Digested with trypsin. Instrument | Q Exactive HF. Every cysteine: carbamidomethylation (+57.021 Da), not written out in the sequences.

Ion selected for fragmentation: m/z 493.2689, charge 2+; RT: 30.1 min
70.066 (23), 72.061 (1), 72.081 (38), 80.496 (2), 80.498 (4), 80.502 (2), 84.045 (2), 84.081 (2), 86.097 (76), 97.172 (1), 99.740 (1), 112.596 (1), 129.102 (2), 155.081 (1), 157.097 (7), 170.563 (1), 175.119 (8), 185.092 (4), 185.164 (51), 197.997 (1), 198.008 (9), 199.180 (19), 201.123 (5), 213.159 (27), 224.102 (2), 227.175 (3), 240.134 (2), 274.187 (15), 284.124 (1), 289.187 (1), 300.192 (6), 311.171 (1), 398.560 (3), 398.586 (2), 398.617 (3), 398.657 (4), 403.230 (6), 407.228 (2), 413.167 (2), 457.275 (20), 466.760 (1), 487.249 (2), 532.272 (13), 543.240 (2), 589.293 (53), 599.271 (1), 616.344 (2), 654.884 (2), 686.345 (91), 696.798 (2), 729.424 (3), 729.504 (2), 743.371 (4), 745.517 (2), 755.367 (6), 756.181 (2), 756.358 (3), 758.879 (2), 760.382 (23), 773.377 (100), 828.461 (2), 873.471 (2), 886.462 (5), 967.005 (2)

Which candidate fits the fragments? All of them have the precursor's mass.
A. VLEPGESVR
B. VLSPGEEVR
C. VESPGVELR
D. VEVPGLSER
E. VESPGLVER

B, VLSPGEEVR. Ion matches (b and y): 5 for A, 10 for B, 2 for C, 2 for D and 3 for E.

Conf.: 99%
Peak labels:
y7 773.377
y6 686.345
immonium L/I 86.097
y5 589.293
a2 185.164
immonium V 72.081
b2 213.159
immonium P 70.066
y2 274.187
y4 532.272
y1 175.119
int. SP-CO 157.097
y3 403.230
y7-H2O 755.367
b3 300.192
y8 886.462
int. LS 201.123
int. SP 185.092
y7-NH3 756.358
int. PGEE 413.167
immonium E-H2O 84.045
int. PGE 284.124
int. PG 155.081